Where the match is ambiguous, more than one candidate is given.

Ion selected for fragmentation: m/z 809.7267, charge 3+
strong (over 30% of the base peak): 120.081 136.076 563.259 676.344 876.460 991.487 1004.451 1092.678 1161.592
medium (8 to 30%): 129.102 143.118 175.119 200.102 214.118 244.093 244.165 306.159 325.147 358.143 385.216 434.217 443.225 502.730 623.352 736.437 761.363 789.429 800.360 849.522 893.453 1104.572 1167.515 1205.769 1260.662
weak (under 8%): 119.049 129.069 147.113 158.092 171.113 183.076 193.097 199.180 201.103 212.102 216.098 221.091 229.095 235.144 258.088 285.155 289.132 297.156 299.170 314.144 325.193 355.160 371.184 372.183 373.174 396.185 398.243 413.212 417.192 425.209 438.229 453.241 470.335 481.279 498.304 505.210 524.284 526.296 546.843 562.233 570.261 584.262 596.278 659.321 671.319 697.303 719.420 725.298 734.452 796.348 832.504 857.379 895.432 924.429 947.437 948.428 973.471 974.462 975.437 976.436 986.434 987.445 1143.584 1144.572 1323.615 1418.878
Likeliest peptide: NEKAPMEFGYVGIDSILEQMR
Estimated confidence: secure
Also possible: n/a
Modifications: none | Explained intensity: 67% | Cleavages seen: 17 of 20 | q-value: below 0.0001 | From protein: Septin-9 (Septin9, Q80UG5) | Protein positions: 267-287 | Protein's organism: Mus musculus | Observed mass: 2426.158 Da
Matched peaks:
* 175.119 = y1
* 306.159 = y2
* 434.217 = y3
* 563.259 = y4
* 676.344 = y5
* 789.429 = y6
* 876.460 = y7
* 991.487 = y8
* 1104.572 = y9
* 1161.592 = y10
* 1260.662 = y11
* 244.093 = b2
* 443.225 = b4
* 671.319 = b6
* 800.360 = b7
* 947.437 = b8
* 1004.451 = b9
* 502.730 = b9²⁺
* 1167.515 = b10
* 584.262 = b10²⁺
* 1323.615 = b12
* 158.092 = y1-NH3
* 289.132 = y2-NH3
* 417.192 = y3-NH3
* 659.321 = y5-NH3
* 973.471 = y8-H2O
* 974.462 = y8-NH3
* 1143.584 = y10-H2O
* 1144.572 = y10-NH3
* 355.160 = b3-NH3
* 425.209 = b4-H2O
* 986.434 = b9-H2O
* 216.098 = a2
* 143.118 = int GI-CO
* 171.113 = int GI
* 193.097 = int GY-CO
* 221.091 = int GY
* 358.143 = int PME
* 373.174 = int GIDS
* 505.210 = int PMEF
* 562.233 = int PMEFG
* 725.298 = int PMEFGY
* 120.081 = immonium F
* 136.076 = immonium Y

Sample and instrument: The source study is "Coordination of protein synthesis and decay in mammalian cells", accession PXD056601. The sample was obtained from Mus musculus. Enzyme used for proteolysis: trypsin. Instrument: Orbitrap Exploris 480 (fragmentation by HCD).